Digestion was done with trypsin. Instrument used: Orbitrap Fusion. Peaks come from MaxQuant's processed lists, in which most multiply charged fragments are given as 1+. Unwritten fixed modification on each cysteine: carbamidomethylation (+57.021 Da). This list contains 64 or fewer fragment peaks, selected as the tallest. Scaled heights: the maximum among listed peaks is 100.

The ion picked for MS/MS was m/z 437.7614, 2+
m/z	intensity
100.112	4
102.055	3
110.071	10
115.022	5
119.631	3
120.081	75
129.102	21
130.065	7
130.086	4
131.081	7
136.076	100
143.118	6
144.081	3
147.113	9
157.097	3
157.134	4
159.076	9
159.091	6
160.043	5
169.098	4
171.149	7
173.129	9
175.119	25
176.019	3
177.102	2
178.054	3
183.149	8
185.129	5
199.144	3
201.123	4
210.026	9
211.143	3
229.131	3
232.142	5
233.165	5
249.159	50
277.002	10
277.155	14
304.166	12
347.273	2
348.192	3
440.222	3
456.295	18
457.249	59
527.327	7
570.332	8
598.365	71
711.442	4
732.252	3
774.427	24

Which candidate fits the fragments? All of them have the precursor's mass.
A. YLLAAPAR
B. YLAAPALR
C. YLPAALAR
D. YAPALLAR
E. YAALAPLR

B
Counting the matched b and y ions gives 4 for A, 7 for B, 4 for C, 2 for D and 3 for E.

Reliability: high, 98%
Explained peaks: {"136.076": "immonium Y", "157.134": "int(LA-CO)", "169.098": "int(AP)", "175.119": "y1", "185.129": "int(LA)", "249.159": "a2", "277.155": "b2", "348.192": "b3", "456.295": "y4", "527.327": "y5", "598.365": "y6", "711.442": "y7"}